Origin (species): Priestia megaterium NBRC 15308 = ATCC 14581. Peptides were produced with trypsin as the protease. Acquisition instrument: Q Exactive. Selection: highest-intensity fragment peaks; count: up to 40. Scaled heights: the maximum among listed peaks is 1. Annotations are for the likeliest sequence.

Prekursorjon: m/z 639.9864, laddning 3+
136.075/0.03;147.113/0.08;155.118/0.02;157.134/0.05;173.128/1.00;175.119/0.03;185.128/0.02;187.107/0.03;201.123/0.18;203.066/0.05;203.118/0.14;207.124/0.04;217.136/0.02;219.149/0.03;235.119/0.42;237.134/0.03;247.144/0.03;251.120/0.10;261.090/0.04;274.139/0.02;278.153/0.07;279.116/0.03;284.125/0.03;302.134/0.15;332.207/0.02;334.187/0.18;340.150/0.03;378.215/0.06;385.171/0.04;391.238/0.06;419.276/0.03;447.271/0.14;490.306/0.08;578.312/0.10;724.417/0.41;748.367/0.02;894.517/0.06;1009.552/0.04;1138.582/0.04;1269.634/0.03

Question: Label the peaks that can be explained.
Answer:
173.128  a2
235.119  internal-PH
724.417  y6
201.123  b2
334.187  internal-PHV
302.134  internal-VSD
447.271  internal-IPHV
251.120  internal-FM-CO
578.312  internal-PHVIM
147.113  y1
490.306  y4
278.153  y2
391.238  y3
894.517  y8
203.066  internal-SD
1009.552  y9
207.124  internal-PH-CO
1138.582  y10
385.171  b4-H2O
261.090  internal-ME
237.134  internal-HV
1269.634  y11
247.144  internal-VF
219.149  internal-VF-CO
187.107  internal-VS
279.116  internal-FM
284.125  internal-VSD-H2O

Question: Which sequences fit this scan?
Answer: TVSDVFMEDGIPHVIMK
ID confidence: 99%
Lower-ranked matches: none

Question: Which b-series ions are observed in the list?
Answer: b2.